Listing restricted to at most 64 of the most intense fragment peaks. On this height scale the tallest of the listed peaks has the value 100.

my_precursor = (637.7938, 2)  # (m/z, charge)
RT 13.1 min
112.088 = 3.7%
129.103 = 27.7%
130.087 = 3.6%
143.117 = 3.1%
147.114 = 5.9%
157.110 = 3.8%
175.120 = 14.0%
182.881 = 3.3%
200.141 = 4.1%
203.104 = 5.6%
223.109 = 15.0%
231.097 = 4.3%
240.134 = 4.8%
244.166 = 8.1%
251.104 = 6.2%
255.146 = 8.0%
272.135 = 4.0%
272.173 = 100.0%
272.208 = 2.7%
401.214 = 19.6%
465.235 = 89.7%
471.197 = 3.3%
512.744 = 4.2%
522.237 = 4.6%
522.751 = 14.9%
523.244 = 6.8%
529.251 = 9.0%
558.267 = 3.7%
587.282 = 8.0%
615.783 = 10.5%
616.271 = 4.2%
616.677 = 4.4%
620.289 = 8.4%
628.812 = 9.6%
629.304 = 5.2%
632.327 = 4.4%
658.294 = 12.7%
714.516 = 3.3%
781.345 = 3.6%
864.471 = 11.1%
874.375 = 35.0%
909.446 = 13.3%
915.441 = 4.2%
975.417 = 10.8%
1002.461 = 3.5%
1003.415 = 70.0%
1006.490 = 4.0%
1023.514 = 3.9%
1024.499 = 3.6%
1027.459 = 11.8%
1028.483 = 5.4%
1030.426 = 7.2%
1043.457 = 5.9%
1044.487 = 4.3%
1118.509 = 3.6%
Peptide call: TEDWRADEPR, 99%
Mods: none
Chemical formula: C53H79N17O20
Precursor mass error: +3.4 ppm
Cleavages seen: 6 of 9
Neutral mass: 1273.573 Da
Stretches of unproven order: T1-E2, W4-R5, A6-D7
Annotated peaks: 272.17: y2, 465.24: y7²⁺, 1003.42: b8, 874.38: b7, 401.21: y3, 522.75: y8²⁺, 175.12: y1, 1027.46: y8-NH3, 975.42: a8, 529.25: DWRA internal, 587.28: y5, 255.15: y2-NH3, 203.10: a2, 231.10: b2, 1044.49: y8, 157.11: y1-H2O, 112.09: imm R-NH3

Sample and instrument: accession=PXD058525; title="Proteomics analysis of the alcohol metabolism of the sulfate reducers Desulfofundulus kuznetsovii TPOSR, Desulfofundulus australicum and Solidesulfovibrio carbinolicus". The sample: material: cells; genotype: wild type; treatment: electron donor: ethanol; dose: 20 mM; medium: sulfate basal medium with cobalt and vitamin B12; time: mid-exponential phase. The sample was digested using trypsin. Measured on Orbitrap Exploris 480 (HCD).